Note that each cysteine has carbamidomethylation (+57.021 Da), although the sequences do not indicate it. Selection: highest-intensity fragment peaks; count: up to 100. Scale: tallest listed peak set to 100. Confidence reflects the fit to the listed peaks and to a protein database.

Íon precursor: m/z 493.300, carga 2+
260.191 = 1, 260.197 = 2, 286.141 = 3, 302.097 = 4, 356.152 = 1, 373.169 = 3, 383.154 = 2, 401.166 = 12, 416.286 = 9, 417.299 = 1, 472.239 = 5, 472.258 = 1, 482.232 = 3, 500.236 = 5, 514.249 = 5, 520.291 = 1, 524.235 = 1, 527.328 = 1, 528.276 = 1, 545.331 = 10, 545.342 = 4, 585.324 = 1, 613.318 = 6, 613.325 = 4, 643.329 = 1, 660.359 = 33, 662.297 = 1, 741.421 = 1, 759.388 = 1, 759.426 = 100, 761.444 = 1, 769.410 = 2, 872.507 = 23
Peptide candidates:
#1 LLVDEGVIK (prob. 0.99)
Modified residues: none; Formula: C45H80N10O14; Monoisotopic mass: 984.5855 Da; Share of listed intensity explained: 79%; Backbone bonds with an ion: 6 of 8; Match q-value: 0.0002; Protein: Glutamine--fructose-6-phosphate aminotransferase [isomerizing] (glmS, A0A3M7L8C3); Residues: 278-286; Protein's organism: Chryseobacterium nematophagum; Stretches of unproven order: G6-V7, I8-K9
Marked peaks:
- y7+, 759.426
- y6+, 660.359
- y8+, 872.507
- int. VDEG, 401.166
- y5+, 545.331
- y4+, 416.286
- int. DEG, 302.097
- int. EGV, 286.141
- y2+, 260.197
- y7-H2O+, 741.421
- y6-NH3+, 643.329

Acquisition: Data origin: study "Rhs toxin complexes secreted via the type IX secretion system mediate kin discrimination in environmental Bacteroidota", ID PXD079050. Derived from Chryseobacterium nematophagum. Digestion was done with trypsin. Source instrument: timsTOF HT.